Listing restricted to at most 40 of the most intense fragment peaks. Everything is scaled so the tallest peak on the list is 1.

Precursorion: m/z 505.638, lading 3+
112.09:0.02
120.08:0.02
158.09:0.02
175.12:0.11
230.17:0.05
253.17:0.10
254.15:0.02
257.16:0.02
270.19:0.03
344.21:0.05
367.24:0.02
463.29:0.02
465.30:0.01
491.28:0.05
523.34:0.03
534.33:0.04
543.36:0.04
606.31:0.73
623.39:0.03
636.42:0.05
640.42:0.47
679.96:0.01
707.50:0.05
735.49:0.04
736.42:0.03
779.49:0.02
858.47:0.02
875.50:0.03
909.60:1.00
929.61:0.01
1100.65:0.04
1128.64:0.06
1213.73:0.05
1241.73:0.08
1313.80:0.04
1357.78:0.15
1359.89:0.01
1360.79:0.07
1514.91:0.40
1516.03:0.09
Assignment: [TMT6plex]-NFDLRPGVIVR
Certainty: 0.99
Elemental formula: C66[13C]4H116N19[15N]O17; Explained intensity: 82%; Measured neutral mass: 1513.892 Da; Order taken from the database: L4-R5, G7-V8
Marked peaks: 175.12 y1 +R; 543.36 y5; 640.42 y6 +P; 909.60 y8 +LR; 344.21 b1 +[TMT6plex]-N; 491.28 b2 +F; 606.31 b3 +D; 875.50 b5 +LR; 1128.64 b8 +PGV; 1241.73 b9 +I; 158.09 y1-NH3; 257.16 y2-NH3; 623.39 y6-NH3; 779.49 y7-NH3; 858.47 b5-NH3; 463.29 a2; 1100.65 a8; 1213.73 a9; 1514.91 parent; 254.15 int PGV; 270.19 int LR; 367.24 int PGVI; 112.09 imm R-NH3; 120.08 imm F; 230.17 intact tag

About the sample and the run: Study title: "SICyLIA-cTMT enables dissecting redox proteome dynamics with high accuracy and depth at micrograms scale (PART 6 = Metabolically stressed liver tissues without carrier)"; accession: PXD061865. The sample was taken from Mus musculus. This study develops SICyLIA-TMT, which labels reduced and reversibly oxidized cysteines with light and heavy iodoacetamide and multiplexes samples with TMT, to quantify cysteine oxidation and protein levels together. This part measures liver tissue from leptin-deficient obese ob/ob mice and lean wild-type mice without a carrier channel, with all samples mixed in one TMT set. Conditions of this sample: strain: C57BL/6J background; material: liver; tmt channels: wild type and ob/ob mouse livers. The sample was digested using trypsin. Spectra were acquired on Orbitrap Fusion Lumos. Multiply charged fragments may be listed at their singly charged m/z, since the data were charge-deconvoluted.